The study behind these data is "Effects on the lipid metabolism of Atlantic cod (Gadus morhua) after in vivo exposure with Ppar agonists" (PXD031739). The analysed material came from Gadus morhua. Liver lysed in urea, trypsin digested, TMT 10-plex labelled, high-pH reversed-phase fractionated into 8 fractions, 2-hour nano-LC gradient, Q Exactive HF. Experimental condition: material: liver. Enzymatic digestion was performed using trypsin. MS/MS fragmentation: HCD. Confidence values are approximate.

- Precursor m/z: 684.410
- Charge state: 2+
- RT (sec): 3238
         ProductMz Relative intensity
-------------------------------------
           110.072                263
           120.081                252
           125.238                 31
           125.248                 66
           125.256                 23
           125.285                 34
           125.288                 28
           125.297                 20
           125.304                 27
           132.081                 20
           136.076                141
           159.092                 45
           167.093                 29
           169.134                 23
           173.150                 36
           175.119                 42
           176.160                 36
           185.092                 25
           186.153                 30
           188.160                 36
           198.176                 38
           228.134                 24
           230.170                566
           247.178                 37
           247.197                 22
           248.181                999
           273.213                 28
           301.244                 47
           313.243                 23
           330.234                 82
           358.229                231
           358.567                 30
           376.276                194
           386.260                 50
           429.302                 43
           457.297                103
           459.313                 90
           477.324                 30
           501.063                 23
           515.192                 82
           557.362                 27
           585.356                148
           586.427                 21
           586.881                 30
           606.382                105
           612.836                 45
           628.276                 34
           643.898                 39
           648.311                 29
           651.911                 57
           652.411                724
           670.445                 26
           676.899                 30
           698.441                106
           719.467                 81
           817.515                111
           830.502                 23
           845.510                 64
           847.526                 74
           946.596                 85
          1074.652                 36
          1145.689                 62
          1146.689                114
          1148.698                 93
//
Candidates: {"(tmt)-QVQLFM(ox)K(tmt)": "99%"}
Modified residues: a TMT 6/10/11-plex tag on the N-terminus, oxidation on M6 and a TMT 6/10/11-plex tag on K7 | Elemental formula: C57[13C]8H108N12[15N]2O15S | Monoisotopic mass: 1366.8048 Da | Matched intensity: 51% | Bonds covered: 6 of 6 | Organism: Gadus morhua | Observed mass: 1366.805 Da | Order not shown by the fragments: none
Assignments:
immonium F	120.08
intact tag	230.17
a1	330.23
b1	358.23
y1	376.28
a2	429.30
b2	457.30
y2-64	459.31
a3	557.36
b3	585.36
y3-64	606.38
precursor-64^2	652.41
a4	670.45
b4	698.44
y4-64	719.47
a5	817.52
b5	845.51
y5-64	847.53
y6-64	946.60